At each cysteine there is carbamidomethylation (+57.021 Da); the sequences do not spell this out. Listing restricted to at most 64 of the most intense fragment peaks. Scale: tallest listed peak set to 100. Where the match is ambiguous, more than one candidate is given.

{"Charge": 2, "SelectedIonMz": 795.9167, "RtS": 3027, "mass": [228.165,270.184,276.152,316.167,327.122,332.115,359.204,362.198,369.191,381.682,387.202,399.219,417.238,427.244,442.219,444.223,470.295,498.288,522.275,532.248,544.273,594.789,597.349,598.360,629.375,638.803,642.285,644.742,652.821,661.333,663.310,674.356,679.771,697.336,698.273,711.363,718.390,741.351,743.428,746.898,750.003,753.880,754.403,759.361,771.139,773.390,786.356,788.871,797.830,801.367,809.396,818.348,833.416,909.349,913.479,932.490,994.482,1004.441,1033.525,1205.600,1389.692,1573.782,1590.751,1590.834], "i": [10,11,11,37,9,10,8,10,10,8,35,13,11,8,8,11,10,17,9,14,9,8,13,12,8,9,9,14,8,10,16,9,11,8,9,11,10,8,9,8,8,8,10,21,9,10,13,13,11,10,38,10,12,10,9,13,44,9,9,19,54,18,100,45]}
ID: AVVVEVNAETDFVAK
Certainty: 90%
Formula: C71H115N17O24
Calculated monoisotopic mass: 1589.8301 Da
Share of listed intensity explained: 19%
Bond coverage: 4 of 14
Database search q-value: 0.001
Precursor neutral mass: 1589.819 Da
Residues whose order the peaks leave open: A1-V3, V4-E5, N7-A8, E9-K15
What each peak is:
270.18 b3
470.30 a5
498.29 b5
652.82 y12-NH3^2+
661.33 y12^2+
809.40 y7
994.48 y9
1590.83 prec

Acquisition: Digestion was done with trypsin.